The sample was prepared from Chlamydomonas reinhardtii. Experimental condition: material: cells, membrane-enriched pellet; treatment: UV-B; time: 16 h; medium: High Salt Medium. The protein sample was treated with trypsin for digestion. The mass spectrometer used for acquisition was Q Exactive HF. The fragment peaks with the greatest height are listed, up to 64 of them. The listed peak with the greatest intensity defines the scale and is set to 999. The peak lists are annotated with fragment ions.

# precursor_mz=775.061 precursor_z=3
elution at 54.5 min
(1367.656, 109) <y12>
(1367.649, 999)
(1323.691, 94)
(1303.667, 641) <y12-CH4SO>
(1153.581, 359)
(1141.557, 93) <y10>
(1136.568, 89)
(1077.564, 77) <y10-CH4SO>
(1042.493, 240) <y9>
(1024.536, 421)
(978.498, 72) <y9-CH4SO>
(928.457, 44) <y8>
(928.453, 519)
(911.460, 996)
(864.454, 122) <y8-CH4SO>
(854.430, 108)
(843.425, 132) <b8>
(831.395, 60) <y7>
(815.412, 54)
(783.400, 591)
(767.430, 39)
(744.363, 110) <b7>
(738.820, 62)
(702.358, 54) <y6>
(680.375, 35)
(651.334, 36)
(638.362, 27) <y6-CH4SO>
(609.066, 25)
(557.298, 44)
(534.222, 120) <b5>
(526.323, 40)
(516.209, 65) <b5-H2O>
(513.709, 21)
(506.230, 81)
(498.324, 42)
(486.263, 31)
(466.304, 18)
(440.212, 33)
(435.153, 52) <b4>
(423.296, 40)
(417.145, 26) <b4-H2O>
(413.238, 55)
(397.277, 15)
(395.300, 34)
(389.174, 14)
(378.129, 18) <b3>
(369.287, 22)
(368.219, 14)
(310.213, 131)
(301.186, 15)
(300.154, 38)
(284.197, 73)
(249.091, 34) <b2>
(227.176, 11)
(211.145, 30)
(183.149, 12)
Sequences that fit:
  M[+15.9949]TEGVPLVIPEVNPEAM[+15.9949]SHIK, probability 99%
Mods: oxidation on M1 and oxidation on M17; Molecular formula: C101H167N25O33S2; Calculated mass: 2322.1600 Da; Intensity explained: 29%; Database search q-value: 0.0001; Organism: Chlamydomonas reinhardtii; Precursor neutral mass: 2322.161 Da